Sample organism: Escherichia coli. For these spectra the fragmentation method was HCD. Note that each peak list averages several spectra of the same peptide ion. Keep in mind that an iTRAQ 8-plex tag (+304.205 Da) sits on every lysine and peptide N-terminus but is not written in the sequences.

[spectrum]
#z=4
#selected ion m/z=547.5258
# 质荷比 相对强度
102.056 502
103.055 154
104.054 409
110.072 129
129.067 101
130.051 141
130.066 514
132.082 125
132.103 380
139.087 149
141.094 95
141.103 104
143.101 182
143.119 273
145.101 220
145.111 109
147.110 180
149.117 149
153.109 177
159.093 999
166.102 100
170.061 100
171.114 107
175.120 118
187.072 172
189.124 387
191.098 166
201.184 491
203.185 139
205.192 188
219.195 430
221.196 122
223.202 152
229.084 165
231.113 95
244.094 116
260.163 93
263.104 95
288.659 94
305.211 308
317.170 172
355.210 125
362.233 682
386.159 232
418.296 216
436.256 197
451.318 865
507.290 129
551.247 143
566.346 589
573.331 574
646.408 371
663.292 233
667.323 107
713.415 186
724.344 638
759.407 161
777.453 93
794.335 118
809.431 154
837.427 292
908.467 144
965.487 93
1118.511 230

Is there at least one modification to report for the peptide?
No, nothing to report.

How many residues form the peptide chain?
14 amino acid residues.

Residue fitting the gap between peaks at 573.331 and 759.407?
The gap is 186.076, which matches tryptophan (W), residue mass 186.079.

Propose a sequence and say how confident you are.
- GPNWEDDLGGEFDK [very high]

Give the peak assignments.
ion	m/z
immonium E	102.056
immonium W	159.093
int(GGE)	244.094
tag ion	305.211
b1	362.233
y1	451.318
y2	566.346
b3	573.331
y3	713.415
b4	759.407
b7	1118.511

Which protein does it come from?
Respiratory nitrate reductase 1 beta chain (narH, P11349), residues 141 to 154.

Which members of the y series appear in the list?
y1, y2 and y3.